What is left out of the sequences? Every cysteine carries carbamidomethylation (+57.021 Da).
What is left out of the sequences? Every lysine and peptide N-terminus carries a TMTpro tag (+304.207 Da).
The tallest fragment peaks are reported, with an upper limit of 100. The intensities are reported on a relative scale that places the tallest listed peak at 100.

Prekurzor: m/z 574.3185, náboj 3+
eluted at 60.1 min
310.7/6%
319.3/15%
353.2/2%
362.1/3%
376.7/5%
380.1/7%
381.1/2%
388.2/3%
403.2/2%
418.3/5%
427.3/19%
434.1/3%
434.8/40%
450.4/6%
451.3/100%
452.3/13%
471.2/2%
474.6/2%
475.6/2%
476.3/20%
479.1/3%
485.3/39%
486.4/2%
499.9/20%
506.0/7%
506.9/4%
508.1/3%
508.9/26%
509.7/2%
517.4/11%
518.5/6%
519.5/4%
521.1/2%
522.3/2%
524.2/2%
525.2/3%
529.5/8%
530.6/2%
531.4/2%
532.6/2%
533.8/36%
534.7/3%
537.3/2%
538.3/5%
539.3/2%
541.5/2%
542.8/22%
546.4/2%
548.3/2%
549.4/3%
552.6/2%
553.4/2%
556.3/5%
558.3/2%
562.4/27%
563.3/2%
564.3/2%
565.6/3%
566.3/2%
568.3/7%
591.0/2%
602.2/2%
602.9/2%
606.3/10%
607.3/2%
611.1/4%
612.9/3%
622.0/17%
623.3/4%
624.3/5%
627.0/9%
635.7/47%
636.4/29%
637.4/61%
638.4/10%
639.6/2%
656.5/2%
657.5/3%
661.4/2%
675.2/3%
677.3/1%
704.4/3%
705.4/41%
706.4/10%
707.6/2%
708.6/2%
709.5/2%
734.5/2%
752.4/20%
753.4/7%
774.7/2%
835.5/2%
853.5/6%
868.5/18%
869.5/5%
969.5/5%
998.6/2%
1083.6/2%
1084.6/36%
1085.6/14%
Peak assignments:
* 319.3 = y2^2
* 427.3 = y4^2
* 434.8 = b5^2
* 451.3 = y1
* 452.3 = y1+i
* 476.3 = b6-H2O^2
* 485.3 = b6^2
* 499.9 = y5-H2O^2
* 508.9 = y5^2
* 533.8 = b7-H2O^2
* 542.8 = b7^2
* 558.3 = y6^2
* 606.3 = b3
* 607.3 = b3+i
* 627.0 = b8-H2O^2
* 635.7 = b8^2
* 637.4 = y2
* 638.4 = y2+i
* 705.4 = b4
* 706.4 = b4+i
* 752.4 = y3
* 753.4 = y3+i
* 853.5 = y4
* 868.5 = b5
* 869.5 = b5+i
* 969.5 = b6
* 1084.6 = b7
* 1085.6 = b7+i
Proposed sequence: SDVVYTDWK
P(correct): 0.99
Runners-up: none close
Modified residues: only the fixed ones
Precursor mass error: +0.5 ppm
Backbone bonds with an ion: 6 of 8
From protein: Alpha-1-acid glycoprotein 1 (ORM1, P02763)
Organism: Homo sapiens
Measured neutral mass: 1719.934 Da

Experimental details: organism=Homo sapiens. Experimental condition: material: retina (macular punch inferior to fovea); mixed in multiplex: post-mortem interval 12 h and 18 h, 7 donors; fraction: high pH fraction 27% acetonitrile. The peptides result from digestion with trypsin. Measured on Orbitrap Eclipse (CID). Fragment tolerance: 0.5 m/z.